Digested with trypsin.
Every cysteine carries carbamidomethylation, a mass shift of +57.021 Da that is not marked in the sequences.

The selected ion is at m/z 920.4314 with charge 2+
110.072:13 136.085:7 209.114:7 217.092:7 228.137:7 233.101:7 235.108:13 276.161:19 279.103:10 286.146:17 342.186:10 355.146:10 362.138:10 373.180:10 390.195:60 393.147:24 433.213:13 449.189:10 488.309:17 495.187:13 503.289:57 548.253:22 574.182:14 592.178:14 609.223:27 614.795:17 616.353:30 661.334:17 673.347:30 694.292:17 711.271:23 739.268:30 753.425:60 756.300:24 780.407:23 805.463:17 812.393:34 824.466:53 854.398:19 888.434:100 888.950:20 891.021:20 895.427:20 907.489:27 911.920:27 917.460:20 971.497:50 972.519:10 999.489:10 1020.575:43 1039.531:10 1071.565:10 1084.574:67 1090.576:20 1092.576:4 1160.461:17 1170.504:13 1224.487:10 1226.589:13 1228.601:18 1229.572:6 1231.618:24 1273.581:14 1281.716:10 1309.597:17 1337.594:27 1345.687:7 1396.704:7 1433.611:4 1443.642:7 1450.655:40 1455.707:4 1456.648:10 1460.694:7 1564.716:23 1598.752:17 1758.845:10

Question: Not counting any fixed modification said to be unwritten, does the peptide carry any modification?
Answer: Yes, record oxidation on M8.

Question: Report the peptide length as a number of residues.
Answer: A total of 15 residues.

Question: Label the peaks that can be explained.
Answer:
888.434,parent-CH4SO++
1084.574,y9
753.425,y6
390.195,y3
503.289,y4
824.466,y7
971.497,y8
1020.575,y9-CH4SO
1450.655,b12
812.393,y13++
673.347,y11++
739.268,b6-NH3
1337.594,b11
609.223,b5
911.920,parent-NH3++
1564.716,b13
592.178,b5-NH3
1273.581,b11-CH4SO
110.072,imm H
362.138,b3-H2O
1224.487,b10
1460.694,y12
1345.687,y11

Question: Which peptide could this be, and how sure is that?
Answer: TDYDNFLM[+15.9949]AHLINEK
Conf.: 99%

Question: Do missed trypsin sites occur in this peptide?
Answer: No, none.

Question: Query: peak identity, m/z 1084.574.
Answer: Assignment for m/z 1084.574: y9, i.e. the last 9 residues (LMAHLINEK), charge 1+.